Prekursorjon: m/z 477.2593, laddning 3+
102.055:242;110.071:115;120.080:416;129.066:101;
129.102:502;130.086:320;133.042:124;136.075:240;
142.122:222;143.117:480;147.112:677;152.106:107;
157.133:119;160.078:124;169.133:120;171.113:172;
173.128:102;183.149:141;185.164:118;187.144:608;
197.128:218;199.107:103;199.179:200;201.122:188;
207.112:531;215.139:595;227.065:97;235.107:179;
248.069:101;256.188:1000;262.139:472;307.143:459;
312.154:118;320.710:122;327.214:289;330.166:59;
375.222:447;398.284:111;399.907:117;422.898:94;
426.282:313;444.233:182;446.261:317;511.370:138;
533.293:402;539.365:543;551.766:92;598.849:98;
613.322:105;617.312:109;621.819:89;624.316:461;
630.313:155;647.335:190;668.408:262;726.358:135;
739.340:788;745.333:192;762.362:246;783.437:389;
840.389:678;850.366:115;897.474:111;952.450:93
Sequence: GLRVLEDNSALDK
How sure: 99%
PTMs: none | Elemental formula: C60H104N18O22 | Mass error: -0.8 ppm | Cleavages seen: 11 of 12 | Protein: Dipeptidyl peptidase 4 (DPP4, P27487) | Species: Homo sapiens | Observed mass: 1428.756 Da | Stretches of unproven order: G1-L2
Assignments: 102.055 -> immonium E, 129.102 -> y1-18, 130.086 -> y1-17, 143.117 -> a2, 147.112 -> y1, 171.113 -> b2, 262.139 -> y2, 327.214 -> b3, 375.222 -> y3, 398.284 -> a4, 426.282 -> b4, 446.261 -> y4, 511.370 -> a5, 533.293 -> y5, 539.365 -> b5, 621.819 -> y11-17^2, 630.313 -> y6-17, 647.335 -> y6, 668.408 -> b6, 745.333 -> y7-17, 762.362 -> y7, 783.437 -> b7, 897.474 -> b8

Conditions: Sample origin: Homo sapiens. Recorded for this sample: material: colorectal tissue, microdissected cells (FFPE); clinical group: normal mucosa. Proteins were cut into peptides with trypsin. Fragmentation was carried out by HCD.